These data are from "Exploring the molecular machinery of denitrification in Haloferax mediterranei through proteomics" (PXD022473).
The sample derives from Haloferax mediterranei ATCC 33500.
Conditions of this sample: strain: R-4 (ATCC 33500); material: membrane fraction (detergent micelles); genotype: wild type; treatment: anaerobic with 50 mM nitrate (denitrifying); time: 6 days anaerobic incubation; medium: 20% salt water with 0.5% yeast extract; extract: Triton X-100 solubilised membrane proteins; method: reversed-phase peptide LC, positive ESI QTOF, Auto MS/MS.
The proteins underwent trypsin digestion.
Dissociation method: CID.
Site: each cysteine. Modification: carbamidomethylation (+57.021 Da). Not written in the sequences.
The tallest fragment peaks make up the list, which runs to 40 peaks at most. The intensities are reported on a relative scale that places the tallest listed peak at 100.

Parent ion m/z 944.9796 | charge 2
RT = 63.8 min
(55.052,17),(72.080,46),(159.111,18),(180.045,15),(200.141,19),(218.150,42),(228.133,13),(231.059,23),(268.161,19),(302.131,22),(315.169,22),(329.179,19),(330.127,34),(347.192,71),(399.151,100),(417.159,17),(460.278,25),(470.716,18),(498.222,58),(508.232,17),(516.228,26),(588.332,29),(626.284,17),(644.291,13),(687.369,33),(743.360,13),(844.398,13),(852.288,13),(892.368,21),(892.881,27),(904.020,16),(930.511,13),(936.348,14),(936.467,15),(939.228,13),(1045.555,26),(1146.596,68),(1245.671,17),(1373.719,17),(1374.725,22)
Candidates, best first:
  DDVSVQVTDQTLQIEAK (0.99)
Molecular formula: C79H133N21O32 | Calculated monoisotopic mass: 1887.9426 Da | Error: +1.1 ppm | Backbone bonds with an ion: 12 of 16 | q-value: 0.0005 | Protein match: Heat-shock protein Hsp20 (hsp20, I3R9S2) | Order not fixed by the main ion series: Q10-L12, A16-K17
Peak assignments: [(72.080, "imm. V"), (218.150, "y2"), (228.133, "internal VQ"), (231.059, "b2"), (302.131, "a3"), (329.179, "y3-H2O"), (330.127, "b3"), (347.192, "y3"), (399.151, "b4-H2O"), (417.159, "b4"), (460.278, "y4"), (498.222, "b5-H2O"), (516.228, "b5"), (588.332, "y5"), (626.284, "b6-H2O"), (644.291, "b6"), (687.369, "y12 2+"), (743.360, "b7"), (844.398, "b8"), (930.511, "y8"), (936.467, "prec-NH3 2+"), (1045.555, "y9"), (1146.596, "y10"), (1245.671, "y11"), (1373.719, "y12"), (1374.725, "y12 M+1")]